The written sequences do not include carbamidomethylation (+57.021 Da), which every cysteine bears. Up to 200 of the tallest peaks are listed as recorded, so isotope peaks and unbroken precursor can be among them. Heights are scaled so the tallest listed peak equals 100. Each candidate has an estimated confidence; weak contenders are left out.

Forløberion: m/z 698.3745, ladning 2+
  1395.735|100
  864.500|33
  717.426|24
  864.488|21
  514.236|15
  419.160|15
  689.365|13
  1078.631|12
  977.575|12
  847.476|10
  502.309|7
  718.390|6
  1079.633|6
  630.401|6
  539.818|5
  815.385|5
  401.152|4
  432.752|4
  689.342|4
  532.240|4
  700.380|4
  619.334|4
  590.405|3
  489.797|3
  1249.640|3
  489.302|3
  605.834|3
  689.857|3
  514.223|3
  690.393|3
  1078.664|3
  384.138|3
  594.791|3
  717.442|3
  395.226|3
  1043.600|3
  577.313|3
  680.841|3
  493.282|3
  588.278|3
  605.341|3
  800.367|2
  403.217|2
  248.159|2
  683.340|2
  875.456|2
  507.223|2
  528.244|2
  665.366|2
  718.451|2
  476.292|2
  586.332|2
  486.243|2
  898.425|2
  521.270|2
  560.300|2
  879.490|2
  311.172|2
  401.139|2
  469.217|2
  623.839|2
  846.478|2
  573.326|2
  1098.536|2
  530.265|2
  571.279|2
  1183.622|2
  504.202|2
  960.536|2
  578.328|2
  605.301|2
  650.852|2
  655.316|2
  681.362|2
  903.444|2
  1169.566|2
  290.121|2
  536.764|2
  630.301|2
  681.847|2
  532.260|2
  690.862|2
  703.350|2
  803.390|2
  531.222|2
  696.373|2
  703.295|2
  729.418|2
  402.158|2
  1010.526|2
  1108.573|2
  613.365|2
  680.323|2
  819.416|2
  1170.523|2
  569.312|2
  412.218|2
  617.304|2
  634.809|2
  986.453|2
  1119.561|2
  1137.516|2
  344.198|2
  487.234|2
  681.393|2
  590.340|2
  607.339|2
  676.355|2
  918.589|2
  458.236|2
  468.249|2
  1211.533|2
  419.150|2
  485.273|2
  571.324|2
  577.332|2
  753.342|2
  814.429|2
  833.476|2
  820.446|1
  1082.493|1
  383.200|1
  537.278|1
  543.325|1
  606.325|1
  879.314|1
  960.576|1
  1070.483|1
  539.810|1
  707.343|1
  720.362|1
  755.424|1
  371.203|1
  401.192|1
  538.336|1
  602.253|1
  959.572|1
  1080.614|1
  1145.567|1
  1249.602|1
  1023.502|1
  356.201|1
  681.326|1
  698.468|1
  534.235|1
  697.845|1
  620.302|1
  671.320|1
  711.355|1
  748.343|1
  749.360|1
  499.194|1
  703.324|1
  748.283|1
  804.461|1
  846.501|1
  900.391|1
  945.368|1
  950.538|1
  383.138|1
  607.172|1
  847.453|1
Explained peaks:
1395.735,prec
717.426,y6
864.488,y7
514.236,b5-H2O
419.160,b4
689.365,prec-H2O^2
1078.631,y9
977.575,y8
847.476,y7-NH3
502.309,y4
1079.633,y9 iso1
630.401,y5
539.818,y9^2
401.152,b4-H2O
432.752,y7^2
532.240,b5
1249.640,b11
489.302,y8^2
689.857,prec-NH3^2
605.341,y10^2
846.478,y7-H2O
960.536,y8-NH3
290.121,a3
402.158,b4-H2O iso1
613.365,y5-NH3
458.236,int(SKQN)
485.273,y4-NH3
960.576,y8-H2O iso1
371.203,int(KQN)
959.572,y8-H2O
748.343,b7-H2O
Best hit: DAMTIFSKQNLK [0.99]
Mods: none
Calculated mass: 1394.7228 Da
Precursor mass error: +8.3 ppm
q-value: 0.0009
Taxon: Chryseobacterium nematophagum
Order not shown by the fragments: D1-A2, Q9-L11

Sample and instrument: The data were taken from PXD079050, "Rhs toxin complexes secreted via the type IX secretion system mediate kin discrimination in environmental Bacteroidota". Species: Chryseobacterium nematophagum. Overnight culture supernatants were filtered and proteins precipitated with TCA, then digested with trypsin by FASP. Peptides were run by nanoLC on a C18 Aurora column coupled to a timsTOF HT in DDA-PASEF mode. Sample details: material: culture supernatant (secreted proteins); genotype: wild type; time: overnight culture; extract: TCA precipitation. Proteolytic enzyme: trypsin. Recorded on timsTOF HT.